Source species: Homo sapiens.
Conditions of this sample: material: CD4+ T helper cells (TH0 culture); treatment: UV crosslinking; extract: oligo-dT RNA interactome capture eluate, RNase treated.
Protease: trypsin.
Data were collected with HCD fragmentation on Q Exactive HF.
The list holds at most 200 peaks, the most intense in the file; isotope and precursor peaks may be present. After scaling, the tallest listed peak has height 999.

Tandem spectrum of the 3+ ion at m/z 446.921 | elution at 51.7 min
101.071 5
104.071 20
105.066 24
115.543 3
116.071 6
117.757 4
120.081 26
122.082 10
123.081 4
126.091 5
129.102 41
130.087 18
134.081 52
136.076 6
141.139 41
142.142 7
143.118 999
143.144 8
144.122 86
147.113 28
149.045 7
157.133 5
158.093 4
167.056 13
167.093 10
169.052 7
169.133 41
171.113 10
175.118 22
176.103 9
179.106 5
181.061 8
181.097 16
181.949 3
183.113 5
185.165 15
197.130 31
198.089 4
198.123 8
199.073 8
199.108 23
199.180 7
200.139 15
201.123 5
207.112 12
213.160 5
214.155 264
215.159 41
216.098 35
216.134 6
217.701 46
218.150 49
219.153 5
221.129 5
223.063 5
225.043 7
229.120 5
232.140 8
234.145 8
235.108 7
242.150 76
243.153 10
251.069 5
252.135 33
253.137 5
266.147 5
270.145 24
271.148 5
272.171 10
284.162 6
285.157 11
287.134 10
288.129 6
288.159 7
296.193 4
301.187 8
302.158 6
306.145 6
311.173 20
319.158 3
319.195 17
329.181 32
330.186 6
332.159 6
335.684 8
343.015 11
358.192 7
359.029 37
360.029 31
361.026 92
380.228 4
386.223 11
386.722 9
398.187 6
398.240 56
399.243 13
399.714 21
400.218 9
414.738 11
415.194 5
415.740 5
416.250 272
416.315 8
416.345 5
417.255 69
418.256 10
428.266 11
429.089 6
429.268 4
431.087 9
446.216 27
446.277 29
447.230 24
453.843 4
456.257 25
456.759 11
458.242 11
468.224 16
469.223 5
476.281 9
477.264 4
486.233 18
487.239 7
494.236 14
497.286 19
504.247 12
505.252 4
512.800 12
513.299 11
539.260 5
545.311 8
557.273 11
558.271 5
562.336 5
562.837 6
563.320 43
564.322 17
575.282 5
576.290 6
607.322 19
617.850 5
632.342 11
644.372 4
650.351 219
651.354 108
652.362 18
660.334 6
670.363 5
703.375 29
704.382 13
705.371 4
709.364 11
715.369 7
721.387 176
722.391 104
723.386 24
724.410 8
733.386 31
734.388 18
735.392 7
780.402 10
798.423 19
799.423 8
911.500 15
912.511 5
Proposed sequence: SQVILGAH[Carbamidomethyl]SITR
Confidence: 35%
Close rivals: -
Annotation: 175.12 (y1); 476.28 (y4); 670.36 (y5); 335.68 (y5++); 798.42 (y7); 399.71 (y7++); 911.50 (y8); 456.26 (y8++); 512.80 (y9++); 562.34 (y10++); 216.10 (b2); 158.09 (y1-NH3); 617.85 (y11-NH3++); 198.09 (b2-H2O); 199.07 (b2-NH3); 101.07 (imm. Q); 400.22 (y7++ isotope); 456.76 (y8++ isotope); 513.30 (y9++ isotope); 562.84 (y10++ isotope); 799.42 (y7 isotope); 912.51 (y8 isotope)